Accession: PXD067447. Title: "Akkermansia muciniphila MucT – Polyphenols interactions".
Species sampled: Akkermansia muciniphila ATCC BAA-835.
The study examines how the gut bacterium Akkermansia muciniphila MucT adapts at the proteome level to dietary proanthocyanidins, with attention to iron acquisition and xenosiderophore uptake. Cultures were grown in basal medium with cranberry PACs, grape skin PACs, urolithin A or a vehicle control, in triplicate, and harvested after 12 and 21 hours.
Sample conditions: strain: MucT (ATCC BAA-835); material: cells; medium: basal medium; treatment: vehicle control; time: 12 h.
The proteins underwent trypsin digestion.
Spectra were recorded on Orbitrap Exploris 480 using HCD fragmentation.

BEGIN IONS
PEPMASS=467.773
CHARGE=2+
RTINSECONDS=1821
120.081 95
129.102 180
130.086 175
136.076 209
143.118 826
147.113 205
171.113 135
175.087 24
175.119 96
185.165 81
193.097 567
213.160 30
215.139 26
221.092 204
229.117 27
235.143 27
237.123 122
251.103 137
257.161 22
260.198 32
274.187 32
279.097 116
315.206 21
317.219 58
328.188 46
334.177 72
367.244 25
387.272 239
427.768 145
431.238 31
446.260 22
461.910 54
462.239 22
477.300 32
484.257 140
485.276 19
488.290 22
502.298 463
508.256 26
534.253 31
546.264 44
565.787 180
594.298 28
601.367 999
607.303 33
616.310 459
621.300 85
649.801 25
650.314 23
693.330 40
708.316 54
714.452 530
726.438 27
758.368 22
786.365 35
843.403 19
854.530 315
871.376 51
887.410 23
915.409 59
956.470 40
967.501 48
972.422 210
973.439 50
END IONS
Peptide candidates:
- GYIVDLVR, almost certain
Cleavages seen: 6 of 7 | Source protein: ATPase associated with various cellular activities AAA_3 (Amuc_1781, B2UMP3) | Residues: 232-239 | Observed mass: 933.531 Da | Stretches of unproven order: G1-Y2
Peak assignments:
136.076,imm. Y
175.119,y1
185.165,int. IV-28
193.097,a2
213.160,int. IV
221.092,b2
229.117,int. DL
257.161,y2-17
274.187,y2
328.188,int. IVD
334.177,b3
387.272,y3
485.276,y4-17
502.298,y4
601.367,y5
714.452,y6
Probable co-eluting peptide: GLTYSRFMEGLK, 3+, precursor 467.91. Ions: y1 147.113, b2 171.113, y2 260.198, y3 317.219, y4 446.260, b8 956.470, y8 967.501